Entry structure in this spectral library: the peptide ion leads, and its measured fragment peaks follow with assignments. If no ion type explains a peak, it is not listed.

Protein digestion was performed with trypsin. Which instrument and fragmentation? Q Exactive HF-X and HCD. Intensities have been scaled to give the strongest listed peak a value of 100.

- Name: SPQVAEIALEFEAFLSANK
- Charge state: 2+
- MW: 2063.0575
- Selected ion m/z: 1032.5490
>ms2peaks
101.073 ... 100 <Q immonium>
120.083 ... 6 <F immonium>
129.104 ... 15 <y1-H2O>
157.099 ... 21 <a2>
185.094 ... 16 <b2>
200.142 ... 10 <internal QV-CO>
201.090 ... 8 <internal AE>
226.122 ... 48 <internal PQ>
228.137 ... 11 <internal QV>
243.149 ... 8 <y2-H2O>
244.133 ... 6 <y2-NH3>
261.159 ... 22 <y2>
295.144 ... 18 <b3-H2O>
313.154 ... 72 <b3>
325.191 ... 41 <internal PQV>
332.197 ... 20 <y3>
384.232 ... 33 <a4>
394.213 ... 14 <b4-H2O>
396.231 ... 15 <internal PQVA>
412.224 ... 93 <b4>
419.231 ... 59 <y4>
428.221 ... 6 <internal QVAE>
455.267 ... 15 <a5>
465.253 ... 15 <b5-H2O>
483.262 ... 59 <b5>
525.271 ... 18 <internal PQVAE>
532.316 ... 37 <y5>
584.309 ... 11 <a6>
594.297 ... 19 <b6-H2O>
612.306 ... 86 <b6>
638.356 ... 11 <internal PQVAEI>
679.386 ... 28 <y6>
697.395 ... 14 <a7>
707.381 ... 11 <b7-H2O>
725.393 ... 42 <b7>
750.425 ... 27 <y7>
778.416 ... 13 <b8-H2O>
779.409 ... 6 <b8-NH3>
796.428 ... 35 <b8>
879.464 ... 19 <y8>
909.512 ... 14 <b9>
1026.539 ... 40 <y9>
1038.562 ... 13 <b10>
1155.583 ... 48 <y10>
1268.667 ... 55 <y11>
1339.705 ... 86 <y12>
1452.788 ... 38 <y13>
1581.838 ... 31 <y14>
1582.838 ... 36 <y14 isotope>
1652.871 ... 44 <y15>
1653.880 ... 50 <y15 isotope>
1751.955 ... 10 <y16>
//
Confidence: 99%

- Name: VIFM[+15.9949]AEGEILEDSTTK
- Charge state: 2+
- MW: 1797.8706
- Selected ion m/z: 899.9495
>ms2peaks
120.082 ... 44 <F immonium>
129.104 ... 32 <y1-H2O>
130.088 ... 10 <y1-NH3>
147.115 ... 23 <y1>
185.167 ... 71 <a2>
213.162 ... 71 <b2>
248.163 ... 15 <y2>
295.115 ... 65 <internal FM[+15.9949]>
348.128 ... 10 <internal M[+15.9949]AE>
358.165 ... 14 <internal LED>
360.232 ... 33 <b3>
366.152 ... 25 <internal FM[+15.9949]A>
436.248 ... 25 <y4>
495.194 ... 19 <internal FM[+15.9949]AE>
507.271 ... 21 <b4>
551.274 ... 28 <y5>
578.308 ... 11 <b5>
680.314 ... 38 <y6>
761.878 ... 20 <y14-CH4SO++>
793.403 ... 54 <y7>
793.876 ... 28 <y14++>
867.950 ... 21 <precursor-CH4SO++>
893.424 ... 9 <b8>
906.490 ... 37 <y8>
1035.531 ... 19 <y9>
1092.554 ... 100 <y10>
1221.598 ... 57 <y11>
1230.624 ... 48 <b11-H2O>
1292.635 ... 97 <y12>
1439.676 ... 23 <y13>
1586.738 ... 20 <y14>
//
Confidence: 90%